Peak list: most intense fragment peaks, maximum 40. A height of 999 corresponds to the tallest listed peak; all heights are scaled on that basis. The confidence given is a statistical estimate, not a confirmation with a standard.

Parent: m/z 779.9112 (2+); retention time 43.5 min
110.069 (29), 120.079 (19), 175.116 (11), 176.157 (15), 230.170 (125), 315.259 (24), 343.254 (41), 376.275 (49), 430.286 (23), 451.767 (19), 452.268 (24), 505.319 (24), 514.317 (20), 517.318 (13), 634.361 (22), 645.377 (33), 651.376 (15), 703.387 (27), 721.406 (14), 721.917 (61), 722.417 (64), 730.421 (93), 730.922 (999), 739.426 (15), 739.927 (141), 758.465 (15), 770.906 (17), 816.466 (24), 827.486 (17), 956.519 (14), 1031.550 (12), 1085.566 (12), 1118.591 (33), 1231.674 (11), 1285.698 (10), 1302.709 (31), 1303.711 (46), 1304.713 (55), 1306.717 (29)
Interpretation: [+229.1629]-LSSQLS[+79.9663]EEK[+229.1629]
Reliability: 99%
Modifications: a TMT 6/10/11-plex tag on the N-terminus, phosphorylation on S6 and a TMT 6/10/11-plex tag on K9 | Elemental formula: C58[13C]8H114N13[15N]2O25P | Calculated monoisotopic mass: 1557.8057 Da | Mass error: +1.4 ppm | Matched intensity: 68% | Bond coverage: 8 of 8 | Species: Mus musculus | Neutral mass: 1557.808 Da | Order not fixed by the main ion series: none
Ion assignments: 730.92 = p-H3PO4 2+ | 230.17 = whole tag | 376.28 = y_1 | 343.25 = b_1 | 1118.59 = y_8-H3PO4 | 645.38 = b_4 | 703.39 = y_4-H3PO4 | 505.32 = y_2 | 315.26 = a_1 | 816.47 = y_5-H3PO4 | 430.29 = b_2 | 634.36 = y_3 | 827.49 = b_6-H3PO4 | 770.91 = p-H2O 2+ | 758.47 = b_5 | 956.52 = b_7-H3PO4 | 517.32 = b_3 | 1085.57 = b_8-H3PO4 | 1031.55 = y_7-H3PO4

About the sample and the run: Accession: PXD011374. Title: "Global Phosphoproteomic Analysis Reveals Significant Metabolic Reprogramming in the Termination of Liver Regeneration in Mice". Species of origin: Mus musculus. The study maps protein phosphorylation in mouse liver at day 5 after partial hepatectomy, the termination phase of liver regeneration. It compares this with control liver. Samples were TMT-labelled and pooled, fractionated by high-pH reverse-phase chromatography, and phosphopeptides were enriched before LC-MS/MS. Sample details: material: liver; extract: phosphopeptides (IMAC enrichment). Peptides were produced with trypsin as the protease. Spectra from Q Exactive Plus, fragmentation method HCD.